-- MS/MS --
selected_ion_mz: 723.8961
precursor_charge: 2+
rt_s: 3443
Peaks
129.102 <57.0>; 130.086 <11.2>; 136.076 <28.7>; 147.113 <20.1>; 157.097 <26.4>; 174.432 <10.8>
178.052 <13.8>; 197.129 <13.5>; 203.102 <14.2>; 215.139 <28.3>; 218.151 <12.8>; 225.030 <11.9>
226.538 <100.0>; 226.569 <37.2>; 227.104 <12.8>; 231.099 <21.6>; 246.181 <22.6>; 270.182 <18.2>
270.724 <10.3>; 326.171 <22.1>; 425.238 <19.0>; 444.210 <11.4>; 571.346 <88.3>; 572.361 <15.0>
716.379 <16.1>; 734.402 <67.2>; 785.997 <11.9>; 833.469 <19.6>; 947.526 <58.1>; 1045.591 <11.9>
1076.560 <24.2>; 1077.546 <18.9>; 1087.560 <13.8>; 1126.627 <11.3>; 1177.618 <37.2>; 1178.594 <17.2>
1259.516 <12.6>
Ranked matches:
* GVITENVYPEVVK: secure, 99%
Monoisotopic mass: 1445.7766 Da
Error: +0.7 ppm
Explained intensity: 66%
Measured neutral mass: 1445.778 Da
Order not fixed by the main ion series: G1-V2, P9-V11
Ions assigned:
129.10	a2
130.09	y1-NH3
136.08	imm(Y)
147.11	y1
157.10	b2
197.13	IT-H2O internal
203.10	TE-CO internal
215.14	IT internal
227.10	PE internal
231.10	TE internal
246.18	y2
270.18	b3
326.17	PEV internal
425.24	PEVV internal
444.21	TENV internal
571.35	y5
734.40	y6
833.47	y7
947.53	y8
1076.56	y9
1177.62	y10

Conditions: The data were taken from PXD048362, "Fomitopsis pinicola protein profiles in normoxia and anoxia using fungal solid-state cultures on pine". The sample analysed here came from Fomitopsis pinicola. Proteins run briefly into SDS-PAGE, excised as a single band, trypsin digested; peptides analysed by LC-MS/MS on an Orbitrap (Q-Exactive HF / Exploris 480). Peptides were generated by digestion with trypsin. Spectra were acquired on Orbitrap Exploris 480.